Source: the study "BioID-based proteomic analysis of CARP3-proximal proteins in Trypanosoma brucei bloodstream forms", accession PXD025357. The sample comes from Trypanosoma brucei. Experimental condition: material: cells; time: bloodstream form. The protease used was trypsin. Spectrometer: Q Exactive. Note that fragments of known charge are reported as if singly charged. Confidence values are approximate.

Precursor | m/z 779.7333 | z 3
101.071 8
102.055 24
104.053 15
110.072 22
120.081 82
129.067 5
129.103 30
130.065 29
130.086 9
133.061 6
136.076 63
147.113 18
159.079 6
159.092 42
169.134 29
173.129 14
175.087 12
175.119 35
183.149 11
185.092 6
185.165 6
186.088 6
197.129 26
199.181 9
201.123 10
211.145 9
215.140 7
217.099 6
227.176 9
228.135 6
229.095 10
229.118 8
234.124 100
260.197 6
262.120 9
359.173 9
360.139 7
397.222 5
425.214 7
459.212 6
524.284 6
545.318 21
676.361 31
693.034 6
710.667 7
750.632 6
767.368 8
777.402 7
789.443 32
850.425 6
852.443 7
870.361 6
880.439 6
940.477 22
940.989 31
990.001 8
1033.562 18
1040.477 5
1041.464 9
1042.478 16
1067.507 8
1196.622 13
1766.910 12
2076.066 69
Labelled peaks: 147.113 y1, 545.318 y4, 676.361 y5, 789.443 y6, 1033.562 y8, 1196.622 y9, 940.477 y15^2, 990.001 y16^2, 2076.066 y17, 262.120 b2, 359.173 b3, 129.103 y1-18, 130.086 y1-17, 234.124 a2, 169.134 PV-28 internal, 197.129 PV internal, 199.181 LL-28 internal, 201.123 DL-28 internal, 227.176 LL internal, 228.135 VQ internal, 229.095 NN internal, 229.118 DL internal, 425.214 PVNN internal, 524.284 PVNNV internal, 101.071 immonium Q, 104.053 immonium M, 120.081 immonium F, 136.076 immonium Y
Possible peptides:
- NFPVNNVQDLYMLLMQNRK (confidence 0.99)
Modified residues: none | Chemical formula: C103H165N29O29S2 | Precursor error: +0.5 ppm | Matched intensity: 62% | Bond coverage: 9 of 18 | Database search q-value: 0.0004 | Order not fixed by the main ion series: N1-F2, N5-L10, M12-L13, Q16-R18